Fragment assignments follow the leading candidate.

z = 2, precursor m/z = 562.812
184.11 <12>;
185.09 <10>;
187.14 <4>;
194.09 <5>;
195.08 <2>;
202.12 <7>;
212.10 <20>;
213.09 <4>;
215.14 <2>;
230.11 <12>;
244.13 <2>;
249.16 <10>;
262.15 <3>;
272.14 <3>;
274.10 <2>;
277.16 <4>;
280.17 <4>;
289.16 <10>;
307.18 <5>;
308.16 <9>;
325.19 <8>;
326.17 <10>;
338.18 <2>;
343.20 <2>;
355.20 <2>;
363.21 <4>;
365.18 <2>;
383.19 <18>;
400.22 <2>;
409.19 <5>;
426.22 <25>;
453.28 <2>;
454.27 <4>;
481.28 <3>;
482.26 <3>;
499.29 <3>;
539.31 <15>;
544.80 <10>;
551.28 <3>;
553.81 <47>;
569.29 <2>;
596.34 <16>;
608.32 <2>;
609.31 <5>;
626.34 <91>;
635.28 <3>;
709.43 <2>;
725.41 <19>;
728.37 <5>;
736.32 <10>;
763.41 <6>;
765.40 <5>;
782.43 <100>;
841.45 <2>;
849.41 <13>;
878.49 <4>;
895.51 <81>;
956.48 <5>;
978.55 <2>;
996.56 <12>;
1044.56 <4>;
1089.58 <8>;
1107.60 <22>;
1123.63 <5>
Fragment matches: y7 = 782.43, y5 = 626.34, y8 = 895.51, p-H2O^2+ = 553.81, y3 = 426.22, b2-H2O = 212.10, y6 = 725.41, b4-NH3 = 383.19, y4 = 539.31, y9 = 996.56, b2 = 230.11, y2 = 289.16, b3-NH3 = 326.17, b3-H2O = 325.19, a2 = 202.12, y7-NH3 = 765.40, y5-NH3 = 609.31, y3-NH3 = 409.19, y6^2+ = 363.21, y8-NH3 = 878.49, internal-TL-CO = 187.14, b2-NH3 = 213.09, b5-H2O = 481.28, y2-NH3 = 272.14, b5-NH3 = 482.26, y5-H2O = 608.32, y9-H2O = 978.55, internal-GVS = 244.13, b4 = 400.22, b3 = 343.20, internal-TL = 215.14, internal-SIH = 338.18, b6-NH3 = 569.29
Top hit: QTLGVSIHNR
How sure: 0.99
Calculated mass: 1123.6098 Da; Cleavages seen: 8 of 9; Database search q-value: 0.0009; From protein: Nucleoporin NUP82 (NUP82, P40368); Location: 543-552; Neutral mass: 1123.609 Da

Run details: This one is from Saccharomyces cerevisiae. Enzyme used for proteolysis: trypsin. The data come from Orbitrap Fusion Lumos. Multiply charged fragments may be listed at their singly charged m/z, since the data were charge-deconvoluted.